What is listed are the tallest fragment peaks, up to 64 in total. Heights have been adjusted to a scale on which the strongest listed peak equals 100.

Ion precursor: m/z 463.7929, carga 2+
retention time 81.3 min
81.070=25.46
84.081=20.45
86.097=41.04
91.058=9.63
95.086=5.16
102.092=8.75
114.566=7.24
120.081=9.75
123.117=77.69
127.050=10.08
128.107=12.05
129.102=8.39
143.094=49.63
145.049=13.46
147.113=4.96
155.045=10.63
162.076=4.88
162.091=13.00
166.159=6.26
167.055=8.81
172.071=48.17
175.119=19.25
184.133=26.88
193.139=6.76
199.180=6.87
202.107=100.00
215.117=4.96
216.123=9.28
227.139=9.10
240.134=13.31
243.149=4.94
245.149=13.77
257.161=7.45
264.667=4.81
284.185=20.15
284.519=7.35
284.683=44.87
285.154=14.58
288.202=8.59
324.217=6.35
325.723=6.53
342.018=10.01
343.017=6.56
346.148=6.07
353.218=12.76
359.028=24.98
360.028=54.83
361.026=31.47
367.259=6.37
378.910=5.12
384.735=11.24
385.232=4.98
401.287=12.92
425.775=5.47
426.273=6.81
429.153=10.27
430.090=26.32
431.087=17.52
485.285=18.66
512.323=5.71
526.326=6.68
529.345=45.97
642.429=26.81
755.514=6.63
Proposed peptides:
#1 GNLLQLLR [very strong, 99%]
PTMs: none | Precursor mass error: +0.4 ppm | Bonds covered: 6 of 7 | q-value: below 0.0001 | Source protein: Protein-tyrosine kinase 6 (Ptk6, Q64434) | Residues: 270-277 | Measured neutral mass: 925.571 Da
Fragment assignments: b2 at 172.071; y4 at 529.345; immonium L/I at 86.097; y5 at 642.429; y1 at 175.119; b3 at 285.154; y3 at 401.287; b2-NH3 at 155.045; y2 at 288.202; a3 at 257.161; y6 at 755.514; y4-NH3 at 512.323

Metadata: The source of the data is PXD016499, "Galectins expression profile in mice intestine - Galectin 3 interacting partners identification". The analysed material came from Mus musculus. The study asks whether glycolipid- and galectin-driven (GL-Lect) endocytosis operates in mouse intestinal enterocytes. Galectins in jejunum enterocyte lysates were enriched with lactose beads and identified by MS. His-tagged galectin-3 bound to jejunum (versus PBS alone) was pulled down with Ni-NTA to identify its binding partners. Sample details: strain: C57BL/6; material: jejunum enterocytes. The peptides come from proteins digested with trypsin. Fragmented by HCD.